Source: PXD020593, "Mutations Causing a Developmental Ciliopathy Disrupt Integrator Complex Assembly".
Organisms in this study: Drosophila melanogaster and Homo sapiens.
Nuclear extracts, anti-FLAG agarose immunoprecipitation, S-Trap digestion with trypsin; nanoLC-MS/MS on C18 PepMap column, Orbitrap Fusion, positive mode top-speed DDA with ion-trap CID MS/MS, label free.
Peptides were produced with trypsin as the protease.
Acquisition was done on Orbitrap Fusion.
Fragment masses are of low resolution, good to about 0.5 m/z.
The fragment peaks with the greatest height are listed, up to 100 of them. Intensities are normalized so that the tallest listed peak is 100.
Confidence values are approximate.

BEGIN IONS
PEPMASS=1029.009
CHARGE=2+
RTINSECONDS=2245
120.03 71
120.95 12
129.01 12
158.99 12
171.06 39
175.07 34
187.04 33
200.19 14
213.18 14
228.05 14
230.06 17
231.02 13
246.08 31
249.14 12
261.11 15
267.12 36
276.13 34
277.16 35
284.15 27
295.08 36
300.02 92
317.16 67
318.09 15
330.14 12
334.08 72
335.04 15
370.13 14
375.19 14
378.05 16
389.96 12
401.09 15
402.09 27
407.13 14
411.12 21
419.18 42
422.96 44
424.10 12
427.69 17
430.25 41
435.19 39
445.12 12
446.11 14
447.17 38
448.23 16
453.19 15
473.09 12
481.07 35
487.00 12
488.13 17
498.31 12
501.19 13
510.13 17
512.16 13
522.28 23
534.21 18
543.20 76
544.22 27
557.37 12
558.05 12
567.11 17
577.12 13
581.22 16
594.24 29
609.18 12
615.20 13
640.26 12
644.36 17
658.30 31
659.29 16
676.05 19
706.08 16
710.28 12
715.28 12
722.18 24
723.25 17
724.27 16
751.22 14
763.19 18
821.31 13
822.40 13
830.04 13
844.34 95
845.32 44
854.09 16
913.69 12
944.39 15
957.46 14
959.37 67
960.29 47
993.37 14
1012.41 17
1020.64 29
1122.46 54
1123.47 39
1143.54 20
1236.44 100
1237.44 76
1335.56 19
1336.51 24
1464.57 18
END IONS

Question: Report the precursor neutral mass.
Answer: 2056.003 Da, calculated as (m/z − 1.00728) × 2.

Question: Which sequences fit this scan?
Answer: IGEFFQVNYDWDLLAAR 0.99

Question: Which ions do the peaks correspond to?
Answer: 120.03 is Imm-F | 158.99 is Imm-W | 171.06 is b2 | 175.07 is y1 | 228.05 is y2-H2O | 246.08 is y2 | 300.02 is b3 | 317.16 is y3 | 419.18 is a4 | 430.25 is y4 | 447.17 is b4 | 448.23 is b4 isotope | 543.20 is y5 | 544.22 is y5 isotope | 594.24 is b5 | 640.26 is y6-H2O | 658.30 is y6 | 659.29 is y6 isotope | 722.18 is b6 | 821.31 is b7 | 844.34 is y7 | 845.32 is y7 isotope | 959.37 is y8 | 960.29 is y8 isotope | 1122.46 is y9 | 1123.47 is y9 isotope | 1236.44 is y10 | 1237.44 is y10 isotope | 1335.56 is y11

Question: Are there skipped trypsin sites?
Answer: No site was missed.

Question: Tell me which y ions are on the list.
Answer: y1, y2, y3, y4, y5, y6, y7, y8, y9, y10 and y11.